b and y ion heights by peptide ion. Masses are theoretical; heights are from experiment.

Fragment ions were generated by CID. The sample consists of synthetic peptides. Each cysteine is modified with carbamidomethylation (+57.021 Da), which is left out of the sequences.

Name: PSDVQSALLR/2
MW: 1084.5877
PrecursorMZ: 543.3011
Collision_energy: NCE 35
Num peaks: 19
175.119 5 y1
185.092 9 b2
288.203 10 y2
300.119 38 b3
393.745 1 y7 2+
399.187 31 b4
401.287 15 y3
472.324 18 y4
494.775 1 y9 2+
527.246 17 b5
559.356 70 y5
614.278 4 b6
685.315 4 b7
687.415 100 y6
786.483 28 y7
798.399 5 b8
901.510 51 y8
911.483 6 b9
988.542 38 y9

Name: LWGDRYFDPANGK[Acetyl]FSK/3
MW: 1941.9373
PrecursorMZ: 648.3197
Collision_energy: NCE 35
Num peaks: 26
300.171 10 b2
361.695 1 y6 2+
381.213 1 y3
445.740 33 y8 2+
469.730 2 b7 2+
503.254 4 y9 2+
527.243 15 b8 2+
551.319 1 y4
575.769 2 b9 2+
608.340 7 y5
611.288 8 b10 2+
668.309 4 b11 2+
722.383 17 y6
736.370 1 y12 2+
781.873 1 b13 2+
791.383 1 b6
793.420 6 y7
793.884 2 y13 2+
822.394 100 y14 2+
855.407 1 b14 2+
890.473 19 y8
898.923 2 b15 2+
915.434 13 y15 2+
938.452 3 b7
1005.500 4 y9
1053.479 15 b8

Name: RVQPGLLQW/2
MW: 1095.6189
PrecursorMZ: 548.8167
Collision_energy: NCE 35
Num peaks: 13
205.097 20 y1
256.177 3 b2
326.200 1 b6 2+
333.156 14 y2
382.742 9 b7 2+
384.235 100 b3
446.240 37 y3
538.310 2 b5
651.394 47 b6
713.398 86 y6
764.478 33 b7
841.457 3 y7
892.536 56 b8

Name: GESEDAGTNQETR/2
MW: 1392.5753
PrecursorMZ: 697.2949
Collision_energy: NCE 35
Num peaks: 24
274.103 5 b3
276.167 16 y2
374.683 3 y6 2+
403.146 6 b4
405.209 15 y3
438.712 5 y8 2+
496.226 3 y9 2+
518.173 15 b5
533.268 34 y4
589.210 100 b6
604.263 46 y11 2+
646.231 15 b7
647.311 59 y5
747.279 11 b8
748.358 36 y6
805.380 96 y7
861.322 22 b9
876.417 45 y8
989.381 16 b10
991.444 37 y9
1118.423 21 b11
1120.487 4 y10
1207.519 6 y11
1219.471 3 b12

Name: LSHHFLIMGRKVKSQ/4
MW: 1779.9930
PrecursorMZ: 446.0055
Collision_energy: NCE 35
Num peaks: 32
147.076 3 y1
201.123 3 b2
234.108 2 y2
311.658 5 b5 2+
338.182 1 b3
346.185 1 b9 3+
349.543 4 y9 3+
362.203 1 y3
368.200 12 b6 2+
373.238 2 y6 2+
387.238 2 y10 3+
398.218 2 b10 3+
401.748 4 y7 2+
424.742 9 b7 2+
436.260 8 y11 3+
467.269 20 y8 2+
475.241 4 b4
481.947 15 y12 3+
490.263 1 b8 2+
516.638 4 b13 3+
523.811 33 y9 2+
527.633 50 y13 3+
545.649 13 b14 3+
556.644 100 y14 3+
580.353 17 y10 2+
589.367 2 y5
596.824 4 b10 2+
622.310 4 b5
653.887 11 y11 2+
722.416 18 y12 2+
735.394 3 b6
745.468 1 y6

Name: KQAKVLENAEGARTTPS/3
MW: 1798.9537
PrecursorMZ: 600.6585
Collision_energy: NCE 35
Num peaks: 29
203.103 16 y2
257.161 1 b2
328.198 2 b3
345.182 1 y7 2+
399.248 2 b7 2+
409.704 2 y8 2+
456.293 7 b4
491.788 10 b9 2+
555.361 11 b5
556.309 28 b10 2+
561.299 12 y5
566.765 2 y11 2+
584.820 12 b11 2+
620.338 2 b12 2+
623.307 1 y12 2+
632.336 6 y6
668.445 4 b6
672.841 2 y13 2+
689.358 40 y7
698.389 7 b13 2+
748.913 5 b14 2+
772.407 14 y15 2+
797.488 8 b7
799.436 100 b15 2+
818.400 35 y8
836.437 51 y16 2+
889.437 6 y9
911.531 2 b8
1003.480 3 y10

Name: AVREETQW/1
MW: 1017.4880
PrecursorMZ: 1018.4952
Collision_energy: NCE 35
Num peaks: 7
327.214 19 b3
456.257 15 b4
585.299 69 b5
686.347 23 b6
814.405 100 b7
848.390 19 y6
947.458 15 y7

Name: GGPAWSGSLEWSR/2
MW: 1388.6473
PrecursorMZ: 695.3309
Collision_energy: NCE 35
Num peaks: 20
212.103 1 b3
262.151 5 y2
283.140 7 b4
448.230 16 y3
469.219 35 b5
554.265 2 y9 2+
556.251 16 b6
577.273 15 y4
613.273 5 b7
638.309 40 y11 2+
690.357 3 y5
777.389 12 y6
813.389 7 b9
834.410 46 y7
921.442 100 y8
942.432 10 b10
1107.522 31 y9
1128.511 6 b11
1178.559 2 y10
1215.543 3 b12

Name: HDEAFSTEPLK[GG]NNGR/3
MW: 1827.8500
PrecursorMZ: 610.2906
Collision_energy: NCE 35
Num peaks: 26
232.140 1 y2
253.093 2 b2
300.624 1 b5 2+
346.183 3 y3
351.686 4 y5 2+
382.136 1 b3
408.228 1 y6 2+
453.173 10 b4
456.754 100 y7 2+
459.185 1 b8 2+
460.226 16 y4
507.712 2 b9 2+
521.275 2 y8 2+
564.254 2 b10 2+
571.799 1 y9 2+
600.241 7 b5
685.323 3 b11 2+
687.273 4 b6
702.364 10 y5
724.368 1 y12 2+
788.321 4 b7
788.889 8 y13 2+
799.366 1 b13 2+
815.448 3 y6
912.501 19 y7
917.364 22 b8

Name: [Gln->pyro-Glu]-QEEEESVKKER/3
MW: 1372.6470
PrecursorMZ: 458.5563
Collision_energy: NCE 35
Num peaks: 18
175.119 5 y1
216.632 1 y3 2+
241.082 41 b2
280.679 9 y4 2+
304.162 3 y2
330.214 5 y5 2+
370.124 11 b3
373.730 56 y6 2+
432.257 7 y3
438.251 67 y7 2+
499.167 4 b4
502.772 71 y8 2+
560.352 3 y4
567.293 100 y9 2+
600.275 3 b10 2+
628.210 2 b5
631.815 1 y10 2+
715.242 1 b6

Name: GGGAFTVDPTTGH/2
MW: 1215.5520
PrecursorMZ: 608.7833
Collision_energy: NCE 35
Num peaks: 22
213.098 1 y2
243.109 11 b4
314.146 3 y3
363.674 3 y7 2+
390.177 25 b5
415.194 3 y4
487.733 14 y9 2+
491.225 18 b6
512.246 56 y5
523.251 2 y10 2+
551.762 5 y11 2+
580.273 7 y12 2+
590.293 39 b7
627.273 100 y6
705.320 23 b8
726.342 69 y7
802.373 1 b9
827.389 96 y8
903.421 2 b10
974.458 44 y9
1004.468 2 b11
1061.490 1 b12